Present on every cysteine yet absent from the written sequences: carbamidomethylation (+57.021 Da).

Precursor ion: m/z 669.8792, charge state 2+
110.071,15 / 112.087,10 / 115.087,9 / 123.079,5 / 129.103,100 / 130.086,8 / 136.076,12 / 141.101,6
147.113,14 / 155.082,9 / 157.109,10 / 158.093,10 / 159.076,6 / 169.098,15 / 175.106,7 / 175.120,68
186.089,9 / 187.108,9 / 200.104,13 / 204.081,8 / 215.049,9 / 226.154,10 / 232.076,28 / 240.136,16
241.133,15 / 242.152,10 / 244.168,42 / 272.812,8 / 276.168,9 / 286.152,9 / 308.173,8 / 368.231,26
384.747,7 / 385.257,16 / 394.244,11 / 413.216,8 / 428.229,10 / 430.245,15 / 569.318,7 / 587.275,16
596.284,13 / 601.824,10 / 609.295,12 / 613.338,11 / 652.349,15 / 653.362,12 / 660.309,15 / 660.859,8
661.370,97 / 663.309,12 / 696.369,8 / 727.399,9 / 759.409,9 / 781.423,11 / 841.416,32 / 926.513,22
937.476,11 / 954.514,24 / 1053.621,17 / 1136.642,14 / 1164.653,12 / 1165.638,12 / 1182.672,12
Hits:
  REVVENNLPLR (near certain, 99%)
Modifications: none
Theoretical neutral mass: 1337.7415 Da
Error: +1.7 ppm
Intensity explained: 39%
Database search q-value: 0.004
Identified fragments:
- imm. R-NH3, 112.087
- y1-H2O, 157.109
- y1-NH3, 158.093
- y1, 175.120
- b2, 286.152
- y3-NH3, 368.231
- y3, 385.257
- b5, 613.338
- prec-NH3++, 661.370
- b7, 841.416
- a8, 926.513
- b8-NH3, 937.476
- b8, 954.514
- y9, 1053.621
- b10, 1164.653
- y10-NH3, 1165.638
- y10, 1182.672

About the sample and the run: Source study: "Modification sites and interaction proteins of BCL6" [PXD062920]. The sample was taken from Homo sapiens. The study maps post-translational modification sites of the transcriptional repressor BCL6 and identifies its interacting proteins. BCL6 immunocomplexes were separated by gel, and the BCL6 band was excised and analysed by mass spectrometry. Recorded for this sample: material: BCL6 immunocomplex gel band; extract: BCL6 immunoprecipitation, in-gel trypsin digest; treatment: bait: BCL6. Proteolysis: trypsin. Recorded with HCD fragmentation (instrument: Orbitrap Fusion Lumos).